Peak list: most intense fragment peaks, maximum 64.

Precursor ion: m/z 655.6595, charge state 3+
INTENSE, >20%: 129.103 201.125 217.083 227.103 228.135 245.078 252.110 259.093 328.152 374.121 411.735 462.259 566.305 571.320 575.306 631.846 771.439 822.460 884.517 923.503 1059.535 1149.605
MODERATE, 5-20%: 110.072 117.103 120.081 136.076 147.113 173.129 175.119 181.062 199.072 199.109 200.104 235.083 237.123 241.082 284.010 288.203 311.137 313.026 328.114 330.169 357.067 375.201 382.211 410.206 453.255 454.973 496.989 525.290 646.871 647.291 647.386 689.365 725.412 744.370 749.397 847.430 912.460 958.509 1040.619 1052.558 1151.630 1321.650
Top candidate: DEEESLLPETPTVNHVR
Estimated confidence: secure
Species: Homo sapiens; Order taken from the database: D1-E2, E4-L6, T12-V13, N14-V16
Annotation:
- 110.072: immonium H
- 173.129: SL-CO internal
- 175.119: y1
- 199.109: TP internal
- 201.125: SL internal
- 217.083: a2
- 227.103: PE internal
- 241.082: EE-H2O internal
- 245.078: b2
- 252.110: NH internal
- 259.093: EE internal
- 328.152: PET internal
- 330.169: ESL internal
- 374.121: b3
- 411.735: y7(2+)
- 453.255: y8-H2O(2+)
- 462.259: y8(2+)
- 525.290: y4
- 566.305: y10-H2O(2+)
- 575.306: y10(2+)
- 631.846: y11(2+)
- 725.412: y6
- 822.460: y7
- 923.503: y8
- 1052.558: y9
- 1149.605: y10
Looks chimeric with: QAAGVISLPVGGNK, 2+, precursor 655.88. Ions: y1 147.113, b2 200.104, y4 375.201, y6 571.320, y8 771.439, y9 884.517, y11 1040.619

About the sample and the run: The biological material was derived from Homo sapiens. For these spectra the fragmentation method was HCD.